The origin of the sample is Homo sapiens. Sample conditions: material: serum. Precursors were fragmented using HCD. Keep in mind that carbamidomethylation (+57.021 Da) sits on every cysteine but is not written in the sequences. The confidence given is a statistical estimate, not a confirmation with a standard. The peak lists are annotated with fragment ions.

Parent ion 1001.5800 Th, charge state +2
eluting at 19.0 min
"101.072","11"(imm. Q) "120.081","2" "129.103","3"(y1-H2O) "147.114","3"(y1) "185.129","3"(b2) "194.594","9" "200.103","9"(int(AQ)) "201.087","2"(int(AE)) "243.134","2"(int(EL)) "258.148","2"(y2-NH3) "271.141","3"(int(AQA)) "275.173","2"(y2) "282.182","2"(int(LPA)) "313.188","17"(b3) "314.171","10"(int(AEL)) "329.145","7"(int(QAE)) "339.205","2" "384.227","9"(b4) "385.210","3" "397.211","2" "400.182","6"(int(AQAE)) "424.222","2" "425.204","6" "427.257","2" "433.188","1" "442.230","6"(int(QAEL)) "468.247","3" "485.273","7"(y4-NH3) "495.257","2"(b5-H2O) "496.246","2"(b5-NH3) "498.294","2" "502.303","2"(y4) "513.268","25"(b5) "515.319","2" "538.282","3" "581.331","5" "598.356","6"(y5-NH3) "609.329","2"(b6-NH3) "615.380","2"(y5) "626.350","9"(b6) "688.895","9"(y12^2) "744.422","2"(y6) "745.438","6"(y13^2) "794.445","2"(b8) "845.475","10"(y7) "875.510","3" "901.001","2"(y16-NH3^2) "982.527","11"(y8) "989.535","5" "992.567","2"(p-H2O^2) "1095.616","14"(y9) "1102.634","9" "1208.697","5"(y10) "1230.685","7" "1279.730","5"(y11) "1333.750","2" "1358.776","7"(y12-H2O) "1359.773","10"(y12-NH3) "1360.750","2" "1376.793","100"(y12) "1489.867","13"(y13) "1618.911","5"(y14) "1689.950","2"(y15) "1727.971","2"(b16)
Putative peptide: LAQAELPAILHTELNLQK (90%)
Mods: none | Monoisotopic mass: 2001.1259 Da | Mass error: +9.8 ppm | Backbone bonds with an ion: 15 of 17 | Organism: Homo sapiens | Residues the ladder does not order: L1-A2, N15-L16